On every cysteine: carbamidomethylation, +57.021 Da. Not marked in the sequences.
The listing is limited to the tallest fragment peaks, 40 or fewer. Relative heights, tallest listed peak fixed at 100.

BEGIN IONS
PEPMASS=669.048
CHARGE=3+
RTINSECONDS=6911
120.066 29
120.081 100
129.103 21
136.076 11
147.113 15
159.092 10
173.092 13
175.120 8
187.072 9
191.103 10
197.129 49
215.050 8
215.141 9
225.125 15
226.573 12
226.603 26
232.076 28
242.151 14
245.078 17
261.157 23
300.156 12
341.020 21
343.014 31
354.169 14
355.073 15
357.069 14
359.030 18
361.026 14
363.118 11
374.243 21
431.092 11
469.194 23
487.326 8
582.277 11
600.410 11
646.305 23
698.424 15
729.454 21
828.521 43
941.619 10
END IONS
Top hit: ACMIGLIGTFIVELILNK (confidence 99%)
Modified residues: only the fixed ones; Monoisotopic mass: 2004.1152 Da; Share of listed intensity explained: 42%; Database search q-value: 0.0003; Neutral mass: 2004.122 Da; Residues the ladder does not order: A1-C2, I4-L6, I7-I11
Ions assigned: 120.081 imm F, 129.103 y1-H2O, 147.113 y1, 232.076 b2, 261.157 y2, 363.118 b3, 374.243 y3, 487.326 y4, 600.410 y5, 646.305 b6, 729.454 y6, 828.521 y7

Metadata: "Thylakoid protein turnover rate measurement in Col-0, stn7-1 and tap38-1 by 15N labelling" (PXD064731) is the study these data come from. This one is from Arabidopsis thaliana. Experimental condition: strain: Col-0; genotype: wild type; treatment: 15N metabolic labelling. Peptides were produced with trypsin as the protease. Acquisition details: instrument Orbitrap Exploris 240, fragmentation HCD.